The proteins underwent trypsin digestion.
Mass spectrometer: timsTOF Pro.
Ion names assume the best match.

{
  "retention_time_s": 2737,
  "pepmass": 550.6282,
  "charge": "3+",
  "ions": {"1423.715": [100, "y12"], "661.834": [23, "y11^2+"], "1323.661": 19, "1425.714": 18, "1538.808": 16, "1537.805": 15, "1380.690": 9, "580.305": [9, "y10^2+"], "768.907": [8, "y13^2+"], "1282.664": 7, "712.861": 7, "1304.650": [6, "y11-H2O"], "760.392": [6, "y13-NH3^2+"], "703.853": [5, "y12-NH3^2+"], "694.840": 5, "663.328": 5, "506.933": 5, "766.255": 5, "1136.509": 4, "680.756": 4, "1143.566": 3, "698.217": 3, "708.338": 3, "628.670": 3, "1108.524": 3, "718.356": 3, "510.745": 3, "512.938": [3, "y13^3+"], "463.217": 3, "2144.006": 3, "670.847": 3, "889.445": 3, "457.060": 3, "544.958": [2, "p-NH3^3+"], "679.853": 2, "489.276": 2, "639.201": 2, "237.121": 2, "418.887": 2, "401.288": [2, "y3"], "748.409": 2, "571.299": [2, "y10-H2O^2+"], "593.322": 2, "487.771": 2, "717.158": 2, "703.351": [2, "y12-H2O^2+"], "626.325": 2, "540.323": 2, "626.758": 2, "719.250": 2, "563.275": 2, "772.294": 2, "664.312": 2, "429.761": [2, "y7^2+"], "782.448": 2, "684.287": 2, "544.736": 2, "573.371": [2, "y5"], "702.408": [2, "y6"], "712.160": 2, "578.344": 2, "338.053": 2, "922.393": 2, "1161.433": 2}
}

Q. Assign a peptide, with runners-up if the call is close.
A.
1) LITYGEDRETALIR (prob. 0.99)